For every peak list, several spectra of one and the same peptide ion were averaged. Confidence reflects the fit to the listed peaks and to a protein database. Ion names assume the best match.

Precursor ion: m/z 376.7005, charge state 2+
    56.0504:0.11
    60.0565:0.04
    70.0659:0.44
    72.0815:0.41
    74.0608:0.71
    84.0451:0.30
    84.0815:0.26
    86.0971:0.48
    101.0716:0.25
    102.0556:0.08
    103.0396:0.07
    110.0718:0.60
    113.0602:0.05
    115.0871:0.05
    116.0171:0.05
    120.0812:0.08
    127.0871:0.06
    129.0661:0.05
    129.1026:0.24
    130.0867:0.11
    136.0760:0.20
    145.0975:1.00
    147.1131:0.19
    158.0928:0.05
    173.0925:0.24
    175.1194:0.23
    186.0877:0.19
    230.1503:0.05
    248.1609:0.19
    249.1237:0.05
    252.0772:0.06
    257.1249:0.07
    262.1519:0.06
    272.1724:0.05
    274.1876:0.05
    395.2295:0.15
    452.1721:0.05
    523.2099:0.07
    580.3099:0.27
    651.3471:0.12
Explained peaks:
74.06	a(1)
84.05	imm. Q-NH3
84.08	imm. K-NH3
101.07	imm. Q
120.08	imm. F
129.07	int(AG)
129.10	y(1)-H2O
130.09	y(1)-NH3
145.10	a(2)
147.11	y(1)
158.09	int(GQ-CO)
173.09	b(2)
186.09	int(GQ)
230.15	y(2)-H2O
248.16	y(2)
249.12	int(FT)
257.12	int(AGQ)
395.23	y(3)
580.31	y(5)
651.35	y(6)
Proposed sequence: TAGQFTK
Confidence: 0.99
Elemental formula: C33H53N9O11; Explained intensity: 59%; Cleavages seen: 5 of 6; From protein: Flavodoxin/ferredoxin--NADP reductase (fpr, P28861); Location: 32-38; Residues whose order the peaks leave open: G3-Q4

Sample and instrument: Source organism: Escherichia coli. Fragmentation: HCD.